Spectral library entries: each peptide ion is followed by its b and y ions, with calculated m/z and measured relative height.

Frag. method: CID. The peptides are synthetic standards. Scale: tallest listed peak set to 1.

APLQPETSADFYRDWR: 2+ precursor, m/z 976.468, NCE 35
- 282.181 (0.01) = b3,
- 361.198 (0.60) = y2,
- 410.240 (0.04) = b4,
- 476.225 (0.03) = y3,
- 507.293 (0.01) = b5,
- 608.281 (0.01) = y9^2,
- 632.326 (0.01) = y4,
- 636.335 (0.03) = b6,
- 658.805 (0.02) = y10^2,
- 723.326 (0.01) = y11^2,
- 737.383 (0.01) = b7,
- 771.852 (0.05) = y12^2,
- 795.390 (0.01) = y5,
- 796.373 (0.01) = b14^2,
- 824.415 (0.01) = b8,
- 835.882 (0.11) = y13^2,
- 889.413 (0.01) = b15^2,
- 895.452 (0.01) = b9,
- 940.950 (0.03) = y15^2,
- 942.458 (0.48) = y6,
- 1010.479 (0.22) = b10,
- 1057.485 (0.02) = y7,
- 1128.522 (0.01) = y8,
- 1157.547 (0.01) = b11,
- 1215.554 (0.01) = y9,
- 1316.602 (0.05) = y10,
- 1320.611 (0.01) = b12,
- 1445.644 (0.01) = y11,
- 1476.712 (0.03) = b13,
- 1542.697 (0.04) = y12,
- 1591.739 (1.00) = b14,
- 1670.756 (0.01) = y13,
- 1777.818 (0.03) = b15,
- 1783.840 (0.01) = y14,
- 1880.893 (0.01) = y15

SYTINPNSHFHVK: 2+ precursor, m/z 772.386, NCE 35
- 246.181 (0.02) = y2,
- 251.103 (0.04) = b2,
- 352.150 (0.13) = b3,
- 383.240 (0.07) = y3,
- 434.725 (0.01) = y7^2,
- 465.234 (0.03) = b4,
- 483.251 (0.08) = y8^2,
- 507.736 (0.01) = b9^2,
- 530.309 (0.09) = y4,
- 540.273 (0.17) = y9^2,
- 579.277 (0.05) = b5,
- 581.270 (0.01) = b10^2,
- 596.815 (0.15) = y10^2,
- 647.339 (0.32) = y11^2,
- 649.799 (0.21) = b11^2,
- 667.367 (0.07) = y5,
- 676.330 (0.02) = b6,
- 699.333 (0.28) = b12^2,
- 728.870 (0.02) = y12^2,
- 754.399 (0.18) = y6,
- 790.373 (0.01) = b7,
- 868.442 (0.04) = y7,
- 877.405 (0.01) = b8,
- 965.495 (1.00) = y8,
- 1014.464 (0.06) = b9,
- 1079.538 (0.50) = y9,
- 1161.532 (0.08) = b10,
- 1192.622 (0.08) = y10,
- 1293.670 (0.03) = y11,
- 1298.591 (0.09) = b11,
- 1397.660 (0.03) = b12

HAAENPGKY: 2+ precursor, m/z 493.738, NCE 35
- 182.081 (0.10) = y1,
- 209.103 (0.19) = b2,
- 262.117 (0.06) = b5^2,
- 280.140 (0.09) = b3,
- 310.176 (0.23) = y2,
- 310.643 (0.23) = b6^2,
- 339.154 (0.08) = b7^2,
- 367.198 (0.07) = y3,
- 389.690 (0.06) = y7^2,
- 403.201 (0.20) = b8^2,
- 409.183 (0.19) = b4,
- 464.250 (0.36) = y4,
- 523.226 (0.67) = b5,
- 578.293 (0.18) = y5,
- 677.300 (1.00) = b7,
- 707.336 (0.09) = y6,
- 778.373 (0.55) = y7,
- 805.395 (0.09) = b8,
- 849.410 (0.16) = y8

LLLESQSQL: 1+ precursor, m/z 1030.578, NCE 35
- 340.259 (0.07) = b3,
- 347.193 (0.02) = y3,
- 469.302 (0.10) = b4,
- 475.251 (0.04) = y4,
- 556.334 (0.06) = b5,
- 562.283 (0.14) = y5,
- 684.393 (0.32) = b6,
- 691.326 (0.08) = y6,
- 771.425 (0.28) = b7,
- 804.410 (0.20) = y7,
- 899.483 (1.00) = b8,
- 917.494 (0.04) = y8

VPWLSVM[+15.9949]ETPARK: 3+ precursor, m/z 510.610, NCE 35
- 147.113 (0.01) = y1,
- 197.128 (0.06) = b2,
- 236.156 (0.02) = y4^2,
- 286.679 (0.06) = y5^2,
- 303.214 (0.01) = y2,
- 351.201 (0.01) = y6^2,
- 374.251 (0.02) = y3,
- 383.208 (0.03) = b3,
- 424.718 (0.04) = y7^2,
- 471.304 (0.34) = y4,
- 474.253 (0.03) = y8^2,
- 496.292 (0.05) = b4,
- 517.769 (0.09) = y9^2,
- 572.352 (0.03) = y5,
- 574.311 (0.20) = y10^2,
- 583.324 (0.01) = b5,
- 667.350 (1.00) = y11^2,
- 682.392 (0.09) = b6,
- 692.358 (0.02) = b12^2,
- 701.394 (0.05) = y6,
- 715.877 (0.37) = y12^2,
- 829.428 (0.02) = b7,
- 848.429 (0.01) = y7,
- 947.498 (0.01) = y8,
- 958.470 (0.03) = b8,
- 1034.530 (0.01) = y9,
- 1059.518 (0.01) = b9,
- 1147.614 (0.01) = y10,
- 1156.571 (0.01) = b10,
- 1227.608 (0.01) = b11

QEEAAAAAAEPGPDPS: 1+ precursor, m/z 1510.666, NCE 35
- 458.188 (0.01) = b4,
- 472.204 (0.02) = y5,
- 529.225 (0.01) = b5,
- 569.257 (1.00) = y6,
- 600.262 (0.01) = b6,
- 671.299 (0.02) = b7,
- 698.299 (0.19) = y7,
- 742.337 (0.10) = b8,
- 769.336 (0.05) = y8,
- 813.374 (0.11) = b9,
- 840.373 (0.09) = y9,
- 911.411 (0.09) = y10,
- 942.416 (0.65) = b10,
- 982.448 (0.05) = y11,
- 1039.469 (0.03) = b11,
- 1053.485 (0.02) = y12,
- 1096.491 (0.07) = b12,
- 1124.522 (0.02) = y13,
- 1193.543 (0.01) = b13,
- 1253.564 (0.01) = y14,
- 1308.570 (0.22) = b14,
- 1382.607 (0.01) = y15,
- 1405.623 (0.02) = b15

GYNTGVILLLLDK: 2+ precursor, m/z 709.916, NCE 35
- 221.092 (0.02) = b2,
- 262.140 (0.18) = y2,
- 335.135 (0.06) = b3,
- 375.224 (0.42) = y3,
- 414.284 (0.01) = y7^2,
- 436.183 (0.23) = b4,
- 463.818 (0.01) = y8^2,
- 488.308 (0.76) = y4,
- 493.204 (0.10) = b5,
- 542.852 (0.01) = y10^2,
- 592.273 (0.24) = b6,
- 599.874 (0.16) = y11^2,
- 601.392 (0.52) = y5,
- 681.406 (0.17) = y12^2,
- 714.476 (0.05) = y6,
- 818.441 (0.25) = b8,
- 827.560 (1.00) = y7,
- 926.628 (0.32) = y8,
- 931.525 (0.44) = b9,
- 983.650 (0.72) = y9,
- 1044.609 (0.39) = b10,
- 1084.698 (0.28) = y10,
- 1157.693 (0.32) = b11,
- 1198.741 (0.17) = y11,
- 1272.720 (0.07) = b12

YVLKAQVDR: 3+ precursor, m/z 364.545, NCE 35
- 175.119 (0.01) = y1,
- 195.111 (0.01) = y3^2,
- 259.140 (0.01) = y4^2,
- 263.139 (0.16) = b2,
- 288.181 (0.01) = b5^2,
- 290.146 (0.01) = y2,
- 352.211 (0.01) = b6^2,
- 358.706 (0.03) = y6^2,
- 376.223 (0.01) = b3,
- 389.214 (0.01) = y3,
- 401.745 (0.01) = b7^2,
- 415.248 (1.00) = y7^2,
- 464.782 (0.12) = y8^2,
- 504.318 (0.01) = b4,
- 517.273 (0.01) = y4,
- 575.355 (0.01) = b5,
- 588.310 (0.02) = y5,
- 703.414 (0.01) = b6,
- 716.405 (0.01) = y6

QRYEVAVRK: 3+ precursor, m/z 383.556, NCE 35
- 143.087 (0.03) = b2^2,
- 147.113 (0.09) = y1,
- 152.111 (0.01) = y2^2,
- 201.645 (0.06) = y3^2,
- 224.619 (0.03) = b3^2,
- 237.163 (0.27) = y4^2,
- 285.167 (0.06) = b2,
- 286.698 (0.81) = y5^2,
- 289.140 (0.17) = b4^2,
- 303.214 (0.12) = y2,
- 338.674 (0.22) = b5^2,
- 351.219 (0.06) = y6^2,
- 374.193 (0.32) = b6^2,
- 402.282 (0.58) = y3,
- 423.727 (0.03) = b7^2,
- 432.751 (0.09) = y7^2,
- 448.230 (0.06) = b3,
- 473.319 (1.00) = y4,
- 501.778 (0.36) = b8^2,
- 510.801 (0.31) = y8^2,
- 572.388 (0.15) = y5,
- 577.273 (0.73) = b4,
- 676.341 (0.14) = b5,
- 701.430 (0.01) = y6,
- 747.378 (0.04) = b6,
- 846.447 (0.01) = b7,
- 864.494 (0.01) = y7

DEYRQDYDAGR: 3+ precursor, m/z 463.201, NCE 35
- 152.092 (0.01) = y3^2,
- 175.119 (0.01) = y1,
- 209.606 (0.01) = y4^2,
- 232.140 (0.03) = y2,
- 245.077 (0.17) = b2,
- 282.624 (0.01) = b4^2,
- 291.138 (0.04) = y5^2,
- 303.178 (0.13) = y3,
- 346.654 (0.02) = b5^2,
- 348.651 (0.01) = y6^2,
- 404.167 (0.10) = b6^2,
- 408.140 (0.02) = b3,
- 412.680 (0.02) = y7^2,
- 418.204 (0.33) = y4,
- 485.699 (0.15) = b7^2,
- 490.731 (0.10) = y8^2,
- 543.212 (0.07) = b8^2,
- 564.241 (0.06) = b4,
- 572.263 (1.00) = y9^2,
- 578.731 (0.02) = b9^2,
- 581.268 (0.08) = y5,
- 607.241 (0.01) = b10^2,
- 636.784 (0.01) = y10^2,
- 692.300 (0.01) = b5,
- 696.295 (0.03) = y6,
- 807.327 (0.06) = b6,
- 824.353 (0.01) = y7,
- 970.390 (0.01) = b7

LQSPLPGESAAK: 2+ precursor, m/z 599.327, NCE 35
- 218.150 (0.01) = y2,
- 242.150 (0.34) = b2,
- 289.187 (0.01) = y3,
- 329.182 (0.21) = b3,
- 330.172 (0.04) = y7^2,
- 376.219 (0.02) = y4,
- 386.714 (0.01) = y8^2,
- 426.235 (0.01) = b4,
- 435.240 (0.03) = y9^2,
- 478.756 (0.22) = y10^2,
- 505.262 (0.06) = y5,
- 539.319 (0.11) = b5,
- 542.785 (0.05) = y11^2,
- 562.283 (0.04) = y6,
- 636.372 (0.01) = b6,
- 659.336 (0.32) = y7,
- 693.393 (0.01) = b7,
- 772.420 (0.03) = y8,
- 822.436 (0.02) = b8,
- 869.473 (0.66) = y9,
- 909.468 (0.01) = b9,
- 956.505 (1.00) = y10,
- 980.505 (0.01) = b10,
- 1051.542 (0.02) = b11,
- 1084.563 (0.01) = y11

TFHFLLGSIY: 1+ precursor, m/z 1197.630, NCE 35
- 386.182 (0.17) = b3,
- 439.219 (0.04) = y4,
- 533.251 (0.31) = b4,
- 552.303 (0.01) = y5,
- 646.335 (0.64) = b5,
- 665.387 (0.08) = y6,
- 759.419 (1.00) = b6,
- 812.455 (0.09) = y7,
- 816.440 (0.81) = b7,
- 903.472 (0.76) = b8,
- 949.514 (0.17) = y8,
- 1016.556 (0.64) = b9

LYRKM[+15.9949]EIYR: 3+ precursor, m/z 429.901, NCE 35
- 175.119 (0.09) = y1,
- 217.132 (0.01) = b3^2,
- 226.137 (0.02) = y3^2,
- 277.155 (0.05) = b2,
- 281.179 (0.05) = b4^2,
- 338.182 (0.30) = y2,
- 354.697 (0.20) = b5^2,
- 364.176 (0.14) = y5^2,
- 419.218 (0.22) = b6^2,
- 433.256 (0.01) = b3,
- 451.266 (0.30) = y3,
- 475.760 (0.13) = b7^2,
- 506.274 (0.51) = y7^2,
- 557.292 (0.08) = b8^2,
- 561.351 (0.30) = b4,
- 580.309 (0.34) = y4,
- 587.805 (1.00) = y8^2,
- 708.386 (0.01) = b5,
- 727.344 (0.04) = y5,
- 837.429 (0.02) = b6,
- 855.439 (0.01) = y6